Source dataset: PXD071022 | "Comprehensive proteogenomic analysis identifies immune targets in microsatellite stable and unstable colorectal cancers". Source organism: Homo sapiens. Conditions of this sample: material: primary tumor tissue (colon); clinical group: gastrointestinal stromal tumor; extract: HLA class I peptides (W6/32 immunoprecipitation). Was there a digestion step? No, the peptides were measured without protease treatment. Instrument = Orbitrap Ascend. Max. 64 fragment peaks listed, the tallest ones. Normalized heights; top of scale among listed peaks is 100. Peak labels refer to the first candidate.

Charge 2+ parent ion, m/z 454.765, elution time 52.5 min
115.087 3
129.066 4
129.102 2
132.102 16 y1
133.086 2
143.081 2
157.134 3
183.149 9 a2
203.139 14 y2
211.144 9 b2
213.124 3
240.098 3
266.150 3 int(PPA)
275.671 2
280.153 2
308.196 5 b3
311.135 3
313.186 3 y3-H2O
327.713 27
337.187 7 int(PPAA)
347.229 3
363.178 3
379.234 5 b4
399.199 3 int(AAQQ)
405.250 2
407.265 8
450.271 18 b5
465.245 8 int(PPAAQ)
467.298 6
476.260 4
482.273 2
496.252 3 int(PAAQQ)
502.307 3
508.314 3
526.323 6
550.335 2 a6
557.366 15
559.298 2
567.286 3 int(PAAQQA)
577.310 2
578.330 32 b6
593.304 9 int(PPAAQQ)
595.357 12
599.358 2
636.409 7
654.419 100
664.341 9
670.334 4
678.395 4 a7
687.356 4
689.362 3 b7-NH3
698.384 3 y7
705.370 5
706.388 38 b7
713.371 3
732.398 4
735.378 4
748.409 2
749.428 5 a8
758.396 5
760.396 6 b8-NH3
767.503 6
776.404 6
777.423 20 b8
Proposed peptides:
1. IPPAAQQAL (0.98)
Intensity explained: 44%
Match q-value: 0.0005
Species: Homo sapiens
Measured neutral mass: 907.515 Da
Order taken from the database: I1-P2